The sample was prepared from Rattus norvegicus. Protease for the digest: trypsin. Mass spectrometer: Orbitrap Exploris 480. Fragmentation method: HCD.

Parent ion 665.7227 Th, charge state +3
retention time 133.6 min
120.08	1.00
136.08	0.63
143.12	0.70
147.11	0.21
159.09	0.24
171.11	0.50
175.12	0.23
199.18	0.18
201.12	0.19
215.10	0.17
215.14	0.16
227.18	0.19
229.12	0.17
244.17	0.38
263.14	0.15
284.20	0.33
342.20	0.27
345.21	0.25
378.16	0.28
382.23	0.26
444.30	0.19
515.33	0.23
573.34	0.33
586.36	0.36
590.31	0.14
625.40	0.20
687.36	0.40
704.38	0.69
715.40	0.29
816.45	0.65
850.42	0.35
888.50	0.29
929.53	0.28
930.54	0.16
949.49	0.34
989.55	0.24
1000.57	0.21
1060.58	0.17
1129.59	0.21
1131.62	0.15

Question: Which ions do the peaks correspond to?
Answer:
| m/z | ion |
|---|---|
| 147.11 | y1 |
| 244.17 | y2 |
| 345.21 | y3 |
| 515.33 | y5 |
| 586.36 | y6 |
| 715.40 | y7 |
| 816.45 | y8 |
| 929.53 | y9 |
| 1000.57 | y10 |
| 171.11 | b2 |
| 284.20 | b3 |
| 143.12 | a2 |
| 342.20 | internal ILD |

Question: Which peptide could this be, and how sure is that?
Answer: AVILDLLQEALTEAGLTPK
Confidence: high, 99%
Other contenders: n/a

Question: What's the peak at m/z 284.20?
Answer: That's b3 at m/z 284.20, in other words the first 3 residues (AVI), charge 1+.

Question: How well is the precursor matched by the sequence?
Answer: m/z calculated: 665.7173. Resulting error: +8.2 ppm.

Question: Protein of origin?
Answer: tRNA N6-adenosine threonylcarbamoyltransferase (Osgep, Q9WVS2), residues 51 to 69.